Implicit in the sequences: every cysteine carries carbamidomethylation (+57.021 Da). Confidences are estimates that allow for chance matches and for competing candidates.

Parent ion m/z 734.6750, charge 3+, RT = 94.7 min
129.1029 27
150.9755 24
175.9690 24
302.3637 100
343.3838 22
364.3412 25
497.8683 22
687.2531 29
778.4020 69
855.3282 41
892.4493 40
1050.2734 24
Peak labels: {"129.1029": "y1-H2O", "687.2531": "b5", "778.4020": "y6", "855.3282": "b7", "892.4493": "y7"}
Best hit: M(+15.99)YNFDPAVENINPEYLEK
Posterior probability: 0.60

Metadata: The sample analysed here came from Saccharomyces cerevisiae. Recorded for this sample: material: isolated mitochondria; extract: digitonin-solubilised protein complexes, blue native gel slice; fraction: gel slice 113. Cleavage enzyme: trypsin. For these measurements the instrument was Orbitrap Exploris 480.